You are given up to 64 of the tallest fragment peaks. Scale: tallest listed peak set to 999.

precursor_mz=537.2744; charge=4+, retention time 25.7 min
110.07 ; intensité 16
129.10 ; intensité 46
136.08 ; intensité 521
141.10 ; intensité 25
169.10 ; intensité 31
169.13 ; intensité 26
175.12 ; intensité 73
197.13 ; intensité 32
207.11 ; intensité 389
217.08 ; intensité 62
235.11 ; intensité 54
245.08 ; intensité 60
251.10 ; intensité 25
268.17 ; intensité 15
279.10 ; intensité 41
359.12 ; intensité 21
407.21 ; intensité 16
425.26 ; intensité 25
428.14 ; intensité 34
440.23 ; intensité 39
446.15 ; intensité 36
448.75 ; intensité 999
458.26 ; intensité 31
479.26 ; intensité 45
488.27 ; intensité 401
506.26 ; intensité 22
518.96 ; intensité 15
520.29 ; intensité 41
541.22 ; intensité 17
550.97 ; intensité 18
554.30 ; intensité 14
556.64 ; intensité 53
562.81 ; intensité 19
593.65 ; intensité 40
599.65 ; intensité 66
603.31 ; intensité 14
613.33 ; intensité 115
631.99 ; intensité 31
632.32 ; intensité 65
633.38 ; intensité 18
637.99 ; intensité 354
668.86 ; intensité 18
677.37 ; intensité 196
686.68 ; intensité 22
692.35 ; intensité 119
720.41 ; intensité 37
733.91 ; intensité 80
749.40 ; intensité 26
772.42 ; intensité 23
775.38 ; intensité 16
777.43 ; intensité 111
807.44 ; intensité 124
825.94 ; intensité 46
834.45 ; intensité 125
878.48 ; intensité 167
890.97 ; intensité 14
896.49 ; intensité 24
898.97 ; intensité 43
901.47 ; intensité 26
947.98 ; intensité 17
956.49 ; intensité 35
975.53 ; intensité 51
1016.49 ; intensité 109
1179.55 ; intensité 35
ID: AYDENSIKTLDWREHIR, near certain, 99%
Modifications: none; Molecular formula: C94H144N28O30; Monoisotopic mass: 2145.0603 Da; Mass error: +3.8 ppm; Intensity explained: 74%; Bonds covered: 14 of 16; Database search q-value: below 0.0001; Source protein: DNA topoisomerase (ATP-hydrolyzing) (Amuc_1194, B2URD4); Residues: 2-18
Assignments: H immonium = 110.07, Y immonium = 136.08, y1 = 175.12, a2 = 207.11, DE-28 internal = 217.08, b2 = 235.11, DE internal = 245.08, YD-28 internal = 251.10, YD internal = 279.10, DEN internal = 359.12, y3 = 425.26, y6-17^2 = 440.23, DENS internal = 446.15, y6^2 = 448.75, KTLD internal = 458.26, y7^2 = 506.26, y4 = 554.30, y13^3 = 556.64, y8^2 = 562.81, y14^3 = 599.65, y9^2 = 613.33, y15^3 = 637.99, y10-17^2 = 668.86, y10^2 = 677.37, y16^3 = 692.35, y11^2 = 733.91, y12^2 = 777.43, y13-17^2 = 825.94, y13^2 = 834.45, y6-18 = 878.48, y6 = 896.49, y14^2 = 898.97, y15-17^2 = 947.98, y15^2 = 956.49
Likely interfering peptide: VPASSLLMTR [z=2] - b2 = 197.13, b3 = 268.17, y3 = 407.21, y4 = 520.29, y5 = 633.38, y6 = 720.41, y7 = 807.44, y9 = 975.53

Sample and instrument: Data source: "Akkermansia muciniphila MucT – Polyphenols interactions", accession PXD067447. The sample was prepared from Akkermansia muciniphila ATCC BAA-835. Sample conditions: strain: MucT (ATCC BAA-835); material: cells; medium: basal medium; treatment: vehicle control; time: 12 h. The protease used was trypsin. Instrument: Orbitrap Exploris 480; fragmentation: HCD.